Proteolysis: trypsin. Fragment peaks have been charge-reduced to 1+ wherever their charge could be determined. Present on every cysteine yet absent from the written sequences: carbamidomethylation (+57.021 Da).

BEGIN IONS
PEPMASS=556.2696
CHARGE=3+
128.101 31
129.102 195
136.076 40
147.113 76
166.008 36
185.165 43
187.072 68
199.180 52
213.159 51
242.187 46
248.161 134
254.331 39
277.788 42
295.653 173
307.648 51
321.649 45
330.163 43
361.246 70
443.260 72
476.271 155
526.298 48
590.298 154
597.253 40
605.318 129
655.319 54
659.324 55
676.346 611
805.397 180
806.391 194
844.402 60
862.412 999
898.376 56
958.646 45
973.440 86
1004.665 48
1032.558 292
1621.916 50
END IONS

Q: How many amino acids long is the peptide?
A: Residues: 15.

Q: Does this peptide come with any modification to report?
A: Yes, the peptide carries oxidation on M5.

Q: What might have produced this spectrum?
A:
- KLSNM(+15.99)SQGEAEDLTK (99%)

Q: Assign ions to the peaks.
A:
129.102 y1-18
147.113 y1
187.072 int GE
242.187 b2
248.161 y2
295.653 b5^2+
330.163 b6-18^2+
361.246 y3
443.260 b4
476.271 y4
526.298 b5-64
590.298 b5
605.318 y5
659.324 b6-18
676.346 y6
805.397 b7
844.402 b8-18
862.412 b8
973.440 b9-18